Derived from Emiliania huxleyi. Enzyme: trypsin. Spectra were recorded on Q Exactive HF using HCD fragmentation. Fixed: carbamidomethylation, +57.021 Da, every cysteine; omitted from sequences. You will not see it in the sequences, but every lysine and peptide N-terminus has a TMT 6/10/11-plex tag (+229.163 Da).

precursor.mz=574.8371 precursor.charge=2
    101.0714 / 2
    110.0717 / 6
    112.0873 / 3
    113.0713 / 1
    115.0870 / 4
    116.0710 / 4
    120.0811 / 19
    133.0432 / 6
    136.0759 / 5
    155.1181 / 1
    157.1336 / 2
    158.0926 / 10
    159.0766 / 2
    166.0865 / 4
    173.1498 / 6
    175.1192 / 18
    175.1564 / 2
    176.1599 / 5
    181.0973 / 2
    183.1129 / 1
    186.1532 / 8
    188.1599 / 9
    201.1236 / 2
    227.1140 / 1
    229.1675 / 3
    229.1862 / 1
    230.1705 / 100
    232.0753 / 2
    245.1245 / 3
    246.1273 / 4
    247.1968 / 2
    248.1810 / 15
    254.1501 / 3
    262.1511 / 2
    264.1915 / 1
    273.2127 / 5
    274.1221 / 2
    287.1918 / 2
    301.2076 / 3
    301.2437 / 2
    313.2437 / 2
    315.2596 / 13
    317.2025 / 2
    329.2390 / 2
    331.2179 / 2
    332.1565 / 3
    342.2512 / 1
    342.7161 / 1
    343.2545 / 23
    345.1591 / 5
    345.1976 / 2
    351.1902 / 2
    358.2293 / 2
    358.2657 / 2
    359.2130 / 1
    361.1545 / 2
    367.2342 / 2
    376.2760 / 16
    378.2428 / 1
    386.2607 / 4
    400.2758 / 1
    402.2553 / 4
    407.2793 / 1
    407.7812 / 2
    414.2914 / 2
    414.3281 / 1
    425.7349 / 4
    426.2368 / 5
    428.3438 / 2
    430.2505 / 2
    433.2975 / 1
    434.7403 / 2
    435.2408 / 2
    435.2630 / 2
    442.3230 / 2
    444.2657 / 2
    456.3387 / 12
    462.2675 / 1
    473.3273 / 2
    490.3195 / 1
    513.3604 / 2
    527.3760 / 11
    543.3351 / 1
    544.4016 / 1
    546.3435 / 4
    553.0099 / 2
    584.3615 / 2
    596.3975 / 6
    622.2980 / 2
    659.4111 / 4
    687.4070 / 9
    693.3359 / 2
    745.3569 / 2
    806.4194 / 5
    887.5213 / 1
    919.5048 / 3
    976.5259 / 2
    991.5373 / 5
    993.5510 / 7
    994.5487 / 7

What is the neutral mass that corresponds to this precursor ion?
Multiplying (m/z − 1.00728) by 2 gives a neutral mass of 1147.660 Da.

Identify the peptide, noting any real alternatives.
LLACISSR - 99%

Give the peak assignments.
m/z 112.09: imm(R-NH3)
m/z 133.04: imm(C(cam))
m/z 158.09: y1-NH3
m/z 175.12: y1
m/z 230.17: tag ion
m/z 245.12: y2-NH3
m/z 262.15: y2
m/z 315.26: a1
m/z 332.16: y3-NH3
m/z 343.25: b1
m/z 345.16: internal LAC
m/z 361.15: internal CIS
m/z 428.34: a2
m/z 456.34: b2
m/z 462.27: y4
m/z 527.38: b3
m/z 622.30: y5
m/z 659.41: a4
m/z 687.41: b4
m/z 693.34: y6
m/z 806.42: y7
m/z 887.52: b6

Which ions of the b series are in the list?
b1, b2, b3, b4 and b6.

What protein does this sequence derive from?
40S ribosomal protein S8 (EMIHUDRAFT_368254, R1E937), residues 208 to 215; it is shared, with other genes numbering 4.

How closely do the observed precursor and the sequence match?
The m/z should be 574.8366 in theory, so the error is +0.9 ppm.

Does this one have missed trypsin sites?
No missed cleavages.